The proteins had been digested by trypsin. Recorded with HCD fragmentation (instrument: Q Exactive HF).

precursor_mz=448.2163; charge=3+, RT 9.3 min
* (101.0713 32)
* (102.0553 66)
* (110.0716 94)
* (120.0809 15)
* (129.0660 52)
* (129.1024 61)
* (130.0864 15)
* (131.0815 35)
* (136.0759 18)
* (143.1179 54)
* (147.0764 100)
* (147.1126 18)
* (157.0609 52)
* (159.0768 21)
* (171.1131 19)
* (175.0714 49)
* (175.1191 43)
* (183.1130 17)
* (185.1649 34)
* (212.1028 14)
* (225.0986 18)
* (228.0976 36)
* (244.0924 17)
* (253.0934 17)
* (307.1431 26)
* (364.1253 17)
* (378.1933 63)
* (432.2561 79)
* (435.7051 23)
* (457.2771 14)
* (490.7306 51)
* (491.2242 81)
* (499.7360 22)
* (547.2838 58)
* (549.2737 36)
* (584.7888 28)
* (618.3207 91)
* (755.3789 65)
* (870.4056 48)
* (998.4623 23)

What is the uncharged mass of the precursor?
1341.627 Da, from (m/z − 1.00728) × 3.

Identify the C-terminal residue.
R = arginine.

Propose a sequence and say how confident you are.
1. SSAVQDHADSLGR | 0.99

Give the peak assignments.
{"101.0713": "immonium Q", "110.0716": "immonium H", "131.0815": "internal SA-CO", "143.1179": "internal AV-CO", "147.0764": "a2", "157.0609": "b2-H2O", "159.0768": "internal SA", "171.1131": "internal AV", "175.0714": "b2", "175.1191": "y1", "225.0986": "internal DH-CO", "228.0976": "b3-H2O", "244.0924": "internal QD", "253.0934": "internal DH", "378.1933": "y7++", "432.2561": "y4", "435.7051": "y8++", "490.7306": "y9-H2O++", "491.2242": "y9-NH3++", "499.7360": "y9++", "547.2838": "y5", "549.2737": "y10++", "584.7888": "y11++", "618.3207": "y6", "755.3789": "y7", "870.4056": "y8", "998.4623": "y9"}

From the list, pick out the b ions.
b2.

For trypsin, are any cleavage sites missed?
Zero.

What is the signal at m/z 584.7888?
The ion y11++ accounts for m/z 584.7888: the last 11 residues (AVQDHADSLGR), charge 2+.